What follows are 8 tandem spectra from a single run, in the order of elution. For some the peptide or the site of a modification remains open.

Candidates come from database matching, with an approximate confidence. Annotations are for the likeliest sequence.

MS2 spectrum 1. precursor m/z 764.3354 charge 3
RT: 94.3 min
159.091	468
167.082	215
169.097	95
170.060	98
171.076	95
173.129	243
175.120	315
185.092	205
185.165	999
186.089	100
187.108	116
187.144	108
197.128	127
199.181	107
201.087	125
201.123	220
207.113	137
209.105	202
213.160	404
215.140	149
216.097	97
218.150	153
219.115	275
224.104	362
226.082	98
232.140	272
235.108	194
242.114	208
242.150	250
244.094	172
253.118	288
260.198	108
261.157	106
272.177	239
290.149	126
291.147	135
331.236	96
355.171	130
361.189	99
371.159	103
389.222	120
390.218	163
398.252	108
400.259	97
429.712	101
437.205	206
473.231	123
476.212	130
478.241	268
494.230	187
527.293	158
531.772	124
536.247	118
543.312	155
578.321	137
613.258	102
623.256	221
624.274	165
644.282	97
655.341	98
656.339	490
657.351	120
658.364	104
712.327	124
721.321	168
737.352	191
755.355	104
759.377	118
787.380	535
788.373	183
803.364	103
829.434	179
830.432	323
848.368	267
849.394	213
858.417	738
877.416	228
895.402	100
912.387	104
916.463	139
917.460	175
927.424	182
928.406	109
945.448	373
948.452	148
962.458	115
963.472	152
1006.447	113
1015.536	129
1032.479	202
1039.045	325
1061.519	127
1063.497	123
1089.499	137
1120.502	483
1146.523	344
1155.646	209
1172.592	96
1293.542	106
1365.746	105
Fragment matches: 253.118 -> y2; 437.205 -> y4; 494.230 -> y5; 398.252 -> b3; 527.293 -> b4; 656.339 -> b5; 787.380 -> b6; 858.417 -> b7; 429.712 -> b7++; 945.448 -> b8; 473.231 -> b8++; 1032.479 -> b9; 1089.499 -> b10; 1146.523 -> b11; 235.108 -> y2-H2O; 476.212 -> y5-H2O; 536.247 -> b10-H2O++; 224.104 -> internal GPS-H2O; 242.114 -> internal GPS
Best hit: RLQEEMASSGGM(ox)GGGFGQGPSFS selected as M+1, firm, 99%

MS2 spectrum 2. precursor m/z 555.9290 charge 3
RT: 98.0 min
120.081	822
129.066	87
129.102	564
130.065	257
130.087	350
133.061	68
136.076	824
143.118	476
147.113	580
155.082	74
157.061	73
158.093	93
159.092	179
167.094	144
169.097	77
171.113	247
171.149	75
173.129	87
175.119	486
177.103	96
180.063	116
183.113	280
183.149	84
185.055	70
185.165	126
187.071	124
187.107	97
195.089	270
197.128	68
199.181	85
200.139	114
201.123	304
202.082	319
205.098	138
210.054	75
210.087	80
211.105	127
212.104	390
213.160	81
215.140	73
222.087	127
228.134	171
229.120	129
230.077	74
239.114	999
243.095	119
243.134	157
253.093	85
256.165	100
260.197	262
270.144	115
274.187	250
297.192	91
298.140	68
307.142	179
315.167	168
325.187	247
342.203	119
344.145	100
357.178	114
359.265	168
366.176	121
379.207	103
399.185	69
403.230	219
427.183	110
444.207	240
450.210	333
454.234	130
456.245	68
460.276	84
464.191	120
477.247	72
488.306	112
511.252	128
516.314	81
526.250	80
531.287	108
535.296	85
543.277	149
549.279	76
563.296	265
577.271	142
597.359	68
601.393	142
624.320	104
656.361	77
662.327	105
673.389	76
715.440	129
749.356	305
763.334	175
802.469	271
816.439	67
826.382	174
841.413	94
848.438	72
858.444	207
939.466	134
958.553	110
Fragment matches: 175.119 -> y1; 274.187 -> y2; 403.230 -> y3; 516.314 -> y4; 858.444 -> y8; 511.252 -> y9++; 229.120 -> b2; 344.145 -> b3; 158.093 -> y1-NH3; 841.413 -> y8-NH3; 211.105 -> b2-H2O; 201.123 -> a2; 136.076 -> imm Y; 159.092 -> imm W
Best hit: EVDNWYGGNNLEVR selected as M+1, good, 95%

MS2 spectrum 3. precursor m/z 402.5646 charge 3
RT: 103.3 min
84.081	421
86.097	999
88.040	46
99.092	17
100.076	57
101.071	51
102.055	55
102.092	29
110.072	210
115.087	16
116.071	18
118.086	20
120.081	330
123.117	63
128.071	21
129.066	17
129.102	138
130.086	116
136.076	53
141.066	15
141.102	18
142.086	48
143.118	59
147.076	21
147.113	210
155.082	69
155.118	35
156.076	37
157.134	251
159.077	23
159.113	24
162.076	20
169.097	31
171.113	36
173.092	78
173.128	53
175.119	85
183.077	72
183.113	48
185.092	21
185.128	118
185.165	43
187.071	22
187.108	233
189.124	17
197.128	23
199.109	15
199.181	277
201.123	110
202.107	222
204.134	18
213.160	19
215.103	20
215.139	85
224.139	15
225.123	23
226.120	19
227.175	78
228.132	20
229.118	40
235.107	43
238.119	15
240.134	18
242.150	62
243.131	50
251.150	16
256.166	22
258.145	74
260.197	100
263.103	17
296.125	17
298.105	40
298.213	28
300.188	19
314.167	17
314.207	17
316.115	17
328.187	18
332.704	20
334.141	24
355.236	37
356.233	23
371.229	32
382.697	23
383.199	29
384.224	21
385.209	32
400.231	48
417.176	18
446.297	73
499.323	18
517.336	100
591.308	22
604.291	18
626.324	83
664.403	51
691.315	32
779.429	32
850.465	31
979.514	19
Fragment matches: 147.113 -> y1; 260.197 -> y2; 446.297 -> y3; 517.336 -> y4; 664.403 -> y5; 332.704 -> y5++; 779.429 -> y6; 850.465 -> y7; 979.514 -> y8; 227.175 -> b2; 129.102 -> y1-H2O; 130.086 -> y1-NH3; 215.139 -> y3-NH3++; 499.323 -> y4-H2O; 199.181 -> a2; 298.105 -> internal EAD-H2O; 316.115 -> internal EAD; 334.141 -> internal ADF; 371.229 -> internal AK(cm)L; 84.081 -> imm K-NH3; 86.097 -> imm L/I; 88.040 -> imm D; 102.055 -> imm E; 120.081 -> imm F
Best hit: LIEADFAK(cm)LK, fair, 75%; alternatively something unlisted, speculative, 25%

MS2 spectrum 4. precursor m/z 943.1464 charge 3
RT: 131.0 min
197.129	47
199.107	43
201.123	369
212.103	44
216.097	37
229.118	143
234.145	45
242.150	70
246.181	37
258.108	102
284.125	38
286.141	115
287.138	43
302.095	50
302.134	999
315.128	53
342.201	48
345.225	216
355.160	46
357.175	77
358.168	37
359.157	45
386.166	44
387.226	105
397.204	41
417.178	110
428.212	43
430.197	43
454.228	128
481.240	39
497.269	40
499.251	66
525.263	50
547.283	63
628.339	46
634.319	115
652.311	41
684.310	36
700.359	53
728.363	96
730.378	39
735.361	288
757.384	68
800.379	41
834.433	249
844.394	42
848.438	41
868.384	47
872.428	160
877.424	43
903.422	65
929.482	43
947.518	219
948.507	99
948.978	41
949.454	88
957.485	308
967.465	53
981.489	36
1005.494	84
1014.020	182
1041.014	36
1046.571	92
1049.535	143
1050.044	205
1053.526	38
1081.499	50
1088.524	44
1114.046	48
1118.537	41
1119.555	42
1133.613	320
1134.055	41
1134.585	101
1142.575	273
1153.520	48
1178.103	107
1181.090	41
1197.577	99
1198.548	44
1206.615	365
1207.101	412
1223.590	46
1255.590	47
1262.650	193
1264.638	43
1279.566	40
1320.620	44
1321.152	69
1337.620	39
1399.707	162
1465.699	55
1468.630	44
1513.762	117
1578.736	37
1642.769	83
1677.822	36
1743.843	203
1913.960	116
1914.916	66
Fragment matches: 345.225 -> y3; 547.283 -> y5; 634.319 -> y6; 735.361 -> y7; 834.433 -> y8; 947.518 -> y9; 1046.571 -> y10; 1133.613 -> y11; 1262.650 -> y12; 1399.707 -> y13; 700.359 -> y13++; 1513.762 -> y14; 757.384 -> y14++; 1743.843 -> y16; 872.428 -> y16++; 1913.960 -> y18; 957.485 -> y18++; 1014.020 -> y19++; 1049.535 -> y20++; 1114.046 -> y21++; 1142.575 -> y22++; 1178.103 -> y23++; 1206.615 -> y24++; 302.134 -> b3; 800.379 -> b9; 948.978 -> y18-NH3++; 1005.494 -> y19-NH3++; 1041.014 -> y20-NH3++; 1134.055 -> y22-NH3++; 1197.577 -> y24-H2O++; 284.125 -> b3-H2O; 397.204 -> b4-H2O; 454.228 -> b5-H2O; 525.263 -> b6-H2O; 1088.524 -> b22-NH3++; 201.123 -> internal VT; 229.118 -> internal DI; 242.150 -> internal IGA; 258.108 -> internal AGE; 286.141 -> internal DIG; 315.128 -> internal GAGE; 357.175 -> internal DIGA; 1050.044 -> y20++ isotope
Best hit: SVDIGAGEALGITENHESVIVTSSDAVR selected as M+1, firm, 99%

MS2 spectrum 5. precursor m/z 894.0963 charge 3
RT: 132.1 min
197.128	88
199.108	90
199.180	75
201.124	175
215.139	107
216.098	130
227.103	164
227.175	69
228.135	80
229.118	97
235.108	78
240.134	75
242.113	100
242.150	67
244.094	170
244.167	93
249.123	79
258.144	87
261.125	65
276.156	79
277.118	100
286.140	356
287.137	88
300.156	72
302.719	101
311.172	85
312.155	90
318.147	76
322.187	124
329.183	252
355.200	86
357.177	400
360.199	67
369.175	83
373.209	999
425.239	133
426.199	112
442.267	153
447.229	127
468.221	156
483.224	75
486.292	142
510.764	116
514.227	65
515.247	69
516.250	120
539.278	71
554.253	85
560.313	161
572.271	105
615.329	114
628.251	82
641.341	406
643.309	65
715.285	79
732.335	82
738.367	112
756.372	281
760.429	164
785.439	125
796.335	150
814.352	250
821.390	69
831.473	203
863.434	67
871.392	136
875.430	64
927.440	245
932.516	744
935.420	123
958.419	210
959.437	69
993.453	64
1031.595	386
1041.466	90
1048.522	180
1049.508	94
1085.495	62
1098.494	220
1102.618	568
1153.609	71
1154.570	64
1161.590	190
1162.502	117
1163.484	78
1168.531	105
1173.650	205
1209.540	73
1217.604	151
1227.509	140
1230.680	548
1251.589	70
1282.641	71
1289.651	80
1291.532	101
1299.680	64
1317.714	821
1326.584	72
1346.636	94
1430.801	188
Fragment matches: 322.187 -> y2; 641.341 -> y5; 756.372 -> y6; 871.392 -> y7; 958.419 -> y8; 1162.502 -> y10; 1291.532 -> y11; 514.227 -> b5; 821.390 -> b8; 935.420 -> b9; 468.221 -> b9++; 1048.522 -> b10; 1161.590 -> b11; 1289.651 -> b12; 1041.466 -> y9-CH4SO; 516.250 -> b10-NH3++
Best hit: IGNNDIGHNLLQVEGM(ox)SDN(deam)GYVFR selected as M+1, fair, 75%; alternatively something unlisted, speculative, 25%

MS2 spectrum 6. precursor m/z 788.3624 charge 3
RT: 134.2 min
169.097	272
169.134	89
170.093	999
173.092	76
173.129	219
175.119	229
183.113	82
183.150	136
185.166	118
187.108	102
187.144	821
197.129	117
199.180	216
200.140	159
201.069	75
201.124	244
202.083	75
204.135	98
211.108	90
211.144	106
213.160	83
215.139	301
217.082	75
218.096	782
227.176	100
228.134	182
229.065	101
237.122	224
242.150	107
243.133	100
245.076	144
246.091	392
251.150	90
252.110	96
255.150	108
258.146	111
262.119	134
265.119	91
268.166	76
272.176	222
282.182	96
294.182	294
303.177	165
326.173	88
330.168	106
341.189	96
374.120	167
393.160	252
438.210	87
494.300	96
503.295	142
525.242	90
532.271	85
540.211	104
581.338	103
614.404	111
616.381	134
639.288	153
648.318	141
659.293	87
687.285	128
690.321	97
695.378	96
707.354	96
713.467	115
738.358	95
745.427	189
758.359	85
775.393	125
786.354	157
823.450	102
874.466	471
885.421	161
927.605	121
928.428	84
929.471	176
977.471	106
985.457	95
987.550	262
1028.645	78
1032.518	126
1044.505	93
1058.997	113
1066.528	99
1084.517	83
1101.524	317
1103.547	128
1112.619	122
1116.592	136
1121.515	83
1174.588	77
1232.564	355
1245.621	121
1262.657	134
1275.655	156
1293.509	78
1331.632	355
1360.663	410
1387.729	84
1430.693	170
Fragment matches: 294.182 -> y2; 204.135 -> y3++; 494.300 -> y4; 581.338 -> y5; 695.378 -> y6; 929.471 -> y8; 1044.505 -> y9; 1101.524 -> y10; 1232.564 -> y11; 1331.632 -> y12; 1430.693 -> y13; 928.428 -> y18++; 985.457 -> y19++; 1058.997 -> y20++; 246.091 -> b2; 393.160 -> b3; 229.065 -> b2-NH3; 218.096 -> a2; 202.083 -> internal SGG; 252.110 -> internal GGH
Best hit: NMFNSSGGHVVMGDSFNSSLFK selected as M+1, firm, 99%

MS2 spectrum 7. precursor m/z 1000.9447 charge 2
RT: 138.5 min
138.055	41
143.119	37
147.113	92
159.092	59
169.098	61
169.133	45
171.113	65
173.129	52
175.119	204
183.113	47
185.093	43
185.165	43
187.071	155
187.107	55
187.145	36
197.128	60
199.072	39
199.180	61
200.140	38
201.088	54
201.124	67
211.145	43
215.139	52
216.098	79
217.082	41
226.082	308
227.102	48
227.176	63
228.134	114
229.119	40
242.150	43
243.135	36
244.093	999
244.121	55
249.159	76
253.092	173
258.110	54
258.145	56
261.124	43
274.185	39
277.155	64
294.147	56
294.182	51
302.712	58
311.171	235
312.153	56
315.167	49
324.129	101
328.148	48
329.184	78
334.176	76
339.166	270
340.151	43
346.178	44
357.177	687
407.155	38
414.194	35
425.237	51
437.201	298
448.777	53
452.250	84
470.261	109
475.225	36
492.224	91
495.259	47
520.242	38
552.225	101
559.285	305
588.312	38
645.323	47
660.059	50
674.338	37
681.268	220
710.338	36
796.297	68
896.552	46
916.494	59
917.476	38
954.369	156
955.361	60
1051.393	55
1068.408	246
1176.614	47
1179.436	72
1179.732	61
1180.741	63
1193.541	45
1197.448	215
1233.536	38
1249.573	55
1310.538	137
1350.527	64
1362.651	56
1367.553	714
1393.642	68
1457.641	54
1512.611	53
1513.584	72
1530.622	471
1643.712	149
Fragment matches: 175.119 -> y1; 437.201 -> y3; 552.225 -> y4; 681.268 -> y5; 796.297 -> y6; 954.369 -> y8; 1068.408 -> y9; 1197.448 -> y10; 1310.538 -> y11; 1367.553 -> y12; 1530.622 -> y13; 1643.712 -> y14; 244.093 -> b2; 357.177 -> b3; 470.261 -> b4; 1051.393 -> y9-NH3; 1179.436 -> y10-H2O; 1350.527 -> y12-NH3; 1512.611 -> y13-H2O; 1513.584 -> y13-NH3; 226.082 -> b2-H2O; 339.166 -> b3-H2O; 340.151 -> b3-NH3; 452.250 -> b4-H2O; 216.098 -> a2; 329.184 -> a3; 143.119 -> internal GL-CO; 171.113 -> internal GL; 199.072 -> internal TD-H2O; 199.180 -> internal IL-CO; 200.140 -> internal NI-CO; 215.139 -> internal LE-CO; 217.082 -> internal TD; 227.176 -> internal IL; 228.134 -> internal NI; 243.135 -> internal LE; 249.159 -> internal LY-CO; 277.155 -> internal LY; 334.176 -> internal LYG
Best hit: ENILYGLENGTDEDMMR selected as M+1, firm, 99%

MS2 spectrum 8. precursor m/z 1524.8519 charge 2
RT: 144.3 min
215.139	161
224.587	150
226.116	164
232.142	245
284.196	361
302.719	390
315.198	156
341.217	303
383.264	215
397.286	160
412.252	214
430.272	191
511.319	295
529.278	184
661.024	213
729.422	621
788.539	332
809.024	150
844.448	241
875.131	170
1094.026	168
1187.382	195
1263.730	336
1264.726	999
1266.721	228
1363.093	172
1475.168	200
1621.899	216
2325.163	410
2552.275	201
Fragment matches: 232.142 -> y2; 430.272 -> y4; 729.422 -> y7; 844.448 -> y8; 1264.726 -> y12; 284.196 -> b3; 383.264 -> b4; 341.217 -> internal AVIG
Best hit: IVAVIGAVVDVQFDENLPPILN(deam)GLEVVGR selected as M+2, good, 90%

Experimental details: Species listed for the study: Caenorhabditis elegans and Homo sapiens. Digest: trypsin. Instrument: Q Exactive HF; fragmentation: HCD.